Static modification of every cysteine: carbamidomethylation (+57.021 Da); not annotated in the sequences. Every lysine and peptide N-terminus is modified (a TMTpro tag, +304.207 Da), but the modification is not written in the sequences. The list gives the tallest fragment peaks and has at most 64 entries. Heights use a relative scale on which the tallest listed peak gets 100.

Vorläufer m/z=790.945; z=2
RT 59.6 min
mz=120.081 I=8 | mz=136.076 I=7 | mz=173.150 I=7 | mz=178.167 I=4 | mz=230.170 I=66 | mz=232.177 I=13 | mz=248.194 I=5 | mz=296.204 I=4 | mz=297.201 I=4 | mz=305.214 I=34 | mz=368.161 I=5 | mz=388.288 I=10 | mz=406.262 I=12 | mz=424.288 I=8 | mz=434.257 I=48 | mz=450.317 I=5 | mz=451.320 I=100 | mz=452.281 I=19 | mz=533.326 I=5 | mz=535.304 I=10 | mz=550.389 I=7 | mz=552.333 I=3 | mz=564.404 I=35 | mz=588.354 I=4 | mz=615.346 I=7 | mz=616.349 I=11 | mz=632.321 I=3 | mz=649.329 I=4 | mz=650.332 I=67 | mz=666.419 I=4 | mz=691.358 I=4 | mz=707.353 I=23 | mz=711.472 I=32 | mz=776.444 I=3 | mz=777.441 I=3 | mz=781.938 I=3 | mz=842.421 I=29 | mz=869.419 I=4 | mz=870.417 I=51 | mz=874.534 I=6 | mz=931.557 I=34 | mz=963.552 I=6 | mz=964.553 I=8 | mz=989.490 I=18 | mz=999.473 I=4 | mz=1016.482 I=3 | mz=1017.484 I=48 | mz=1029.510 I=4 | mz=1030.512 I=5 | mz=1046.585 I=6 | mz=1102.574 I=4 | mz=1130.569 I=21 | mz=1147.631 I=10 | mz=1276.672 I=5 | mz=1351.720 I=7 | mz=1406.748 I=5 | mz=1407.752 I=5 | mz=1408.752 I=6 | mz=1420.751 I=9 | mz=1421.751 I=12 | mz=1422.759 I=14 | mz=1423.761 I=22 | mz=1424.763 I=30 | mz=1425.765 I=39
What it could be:
* ETDGYFIK, 99%
PTMs: only the fixed ones; Chemical formula: C61[13C]14H115N11[15N]4O21; Theoretical neutral mass: 1579.8743 Da; Intensity explained: 62%; Order taken from the database: none
Matched peaks: {"immonium F": 120.081, "immonium Y": 136.076, "whole tag": 305.214, "int. GYF": 368.161, "a1": 406.262, "b1": 434.257, "y1": 451.320, "b2": 535.304, "y2": 564.404, "b3-H2O": 632.321, "b3": 650.332, "b4": 707.353, "y3": 711.472, "prec-H2O²⁺": 781.938, "a5": 842.421, "b5": 870.417, "y4": 874.534, "y5": 931.557, "a6": 989.490, "b6-H2O": 999.473, "b6": 1017.484, "y6": 1046.585, "a7": 1102.574, "b7": 1130.569, "y7": 1147.631}

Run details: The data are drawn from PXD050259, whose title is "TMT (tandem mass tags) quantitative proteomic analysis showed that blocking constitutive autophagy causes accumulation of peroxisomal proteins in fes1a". The sample under study is from Arabidopsis thaliana. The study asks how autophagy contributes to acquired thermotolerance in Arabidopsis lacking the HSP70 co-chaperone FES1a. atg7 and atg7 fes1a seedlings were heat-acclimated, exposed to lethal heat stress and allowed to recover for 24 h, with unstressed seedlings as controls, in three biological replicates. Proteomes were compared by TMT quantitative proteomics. Recorded for this sample: material: seedlings; medium: MS solid medium. The proteins had been digested by trypsin. Fragmentation: HCD; instrument: Q Exactive HF.